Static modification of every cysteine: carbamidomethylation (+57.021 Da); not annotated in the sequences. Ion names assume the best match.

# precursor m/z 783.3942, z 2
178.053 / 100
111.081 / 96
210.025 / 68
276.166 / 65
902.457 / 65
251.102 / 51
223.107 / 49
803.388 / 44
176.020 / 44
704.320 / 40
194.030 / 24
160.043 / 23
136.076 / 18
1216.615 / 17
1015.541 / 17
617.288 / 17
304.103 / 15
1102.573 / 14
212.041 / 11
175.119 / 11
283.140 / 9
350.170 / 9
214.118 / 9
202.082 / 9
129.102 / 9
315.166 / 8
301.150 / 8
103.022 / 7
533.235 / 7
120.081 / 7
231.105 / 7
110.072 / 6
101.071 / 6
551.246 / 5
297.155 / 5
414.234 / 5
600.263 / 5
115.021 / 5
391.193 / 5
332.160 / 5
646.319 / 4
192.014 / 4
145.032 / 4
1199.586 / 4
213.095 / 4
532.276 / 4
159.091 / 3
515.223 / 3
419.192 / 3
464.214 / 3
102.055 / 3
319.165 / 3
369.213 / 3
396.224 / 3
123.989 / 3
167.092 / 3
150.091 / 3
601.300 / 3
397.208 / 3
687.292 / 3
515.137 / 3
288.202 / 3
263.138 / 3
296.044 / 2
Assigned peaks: 175.119 y1 +R | 276.166 y2 +T | 391.193 y3 +D | 617.288 y5 +PE | 704.320 y6 +S | 803.388 y7 +V | 902.457 y8 +V | 1015.541 y9 +I | 1102.573 y10 +S | 1216.615 y11 +N | 251.102 b2 +SY | 350.170 b3 +V | 464.214 b4 +N | 551.246 b5 +S | 600.263 y5-NH3 | 687.292 y6-NH3 | 1199.586 y11-NH3 | 332.160 b3-H2O | 533.235 b5-H2O | 646.319 b6-H2O | 223.107 a2 | 202.082 internal-NS | 214.118 internal-VN | 263.138 internal-YV | 283.140 internal-VNS-H2O | 297.155 internal-NSI-H2O | 301.150 internal-VNS | 315.166 internal-NSI | 414.234 internal-VNSI | 102.055 imm(E) | 136.076 imm(Y)
Plausible peptides:
* SYVNSIVVSPEDTR | 99%
Modifications: none; Error: +0.3 ppm; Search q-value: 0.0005

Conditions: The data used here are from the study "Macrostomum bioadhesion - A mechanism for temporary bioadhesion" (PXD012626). The sample originates from Macrostomum lignano. Sample details: strain: DV1; material: adhesive footprints. Peptides were generated by digestion with trypsin. Recorded with HCD fragmentation (instrument: Q Exactive).